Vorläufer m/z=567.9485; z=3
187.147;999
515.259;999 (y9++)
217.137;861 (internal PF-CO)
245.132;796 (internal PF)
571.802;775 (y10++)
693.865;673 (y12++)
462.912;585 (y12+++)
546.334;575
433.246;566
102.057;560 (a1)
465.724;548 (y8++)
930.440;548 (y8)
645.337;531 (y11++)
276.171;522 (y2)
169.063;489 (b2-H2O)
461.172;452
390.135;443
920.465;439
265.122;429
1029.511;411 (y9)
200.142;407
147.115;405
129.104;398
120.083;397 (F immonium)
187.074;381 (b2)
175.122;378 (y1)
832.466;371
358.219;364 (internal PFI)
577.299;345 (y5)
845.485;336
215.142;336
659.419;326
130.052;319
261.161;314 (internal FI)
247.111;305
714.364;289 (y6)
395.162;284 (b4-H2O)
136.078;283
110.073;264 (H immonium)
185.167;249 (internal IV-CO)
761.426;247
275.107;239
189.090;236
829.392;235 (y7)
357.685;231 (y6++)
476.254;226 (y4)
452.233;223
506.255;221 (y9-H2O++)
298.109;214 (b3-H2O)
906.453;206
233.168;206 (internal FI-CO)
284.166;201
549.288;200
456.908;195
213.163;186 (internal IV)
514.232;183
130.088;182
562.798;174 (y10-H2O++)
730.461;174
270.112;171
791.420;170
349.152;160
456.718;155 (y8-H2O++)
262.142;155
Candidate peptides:
* EGEPFIVTDHTAETR 99%
Monoisotopic mass: 1700.8006 Da | Precursor mass error: +13.6 ppm | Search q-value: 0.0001 | Measured neutral mass: 1700.824 Da | Order not fixed by the main ion series: E1-G2, A12-E13

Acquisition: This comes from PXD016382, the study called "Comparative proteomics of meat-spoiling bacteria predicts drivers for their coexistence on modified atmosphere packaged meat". The sample: material: bacterial cells; medium: meat simulation medium; time: exponential growth phase. Protease: trypsin. Measured on Q Exactive HF-X (HCD).